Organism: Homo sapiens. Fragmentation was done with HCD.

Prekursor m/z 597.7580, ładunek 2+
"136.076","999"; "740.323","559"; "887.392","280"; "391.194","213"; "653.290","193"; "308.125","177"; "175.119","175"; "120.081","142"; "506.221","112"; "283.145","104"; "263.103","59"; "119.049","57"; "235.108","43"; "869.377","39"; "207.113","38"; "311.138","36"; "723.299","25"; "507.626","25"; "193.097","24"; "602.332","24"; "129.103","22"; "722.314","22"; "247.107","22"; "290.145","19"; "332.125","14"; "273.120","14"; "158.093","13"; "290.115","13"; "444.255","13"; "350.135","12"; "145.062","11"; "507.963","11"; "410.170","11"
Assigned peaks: {"y1": 175.119, "y2": 290.145, "y3": 391.194, "y4": 506.221, "y5": 653.290, "y6": 740.323, "y7": 887.392, "b2": 145.062, "b3": 308.125, "y1-17": 158.093, "y2-17": 273.120, "y6-18": 722.314, "y6-17": 723.299, "y7-18": 869.377, "b3-18": 290.115, "int. FS-28": 207.113, "int. FS": 235.108, "int. FD": 263.103, "int. YF-28": 283.145, "int. YF": 311.138, "int. SFD-18": 332.125, "int. SFD": 350.135, "imm. F": 120.081, "imm. Y": 136.076}
Assignment: SGYFSFDTDR
Match probability: 99%
Modifications: none
Chemical formula: C53H71N13O19
From protein: Bcl-2-like protein 11 (BCL2L11, O43521)
Neutral mass: 1193.501 Da
Order not shown by the fragments: S1-G2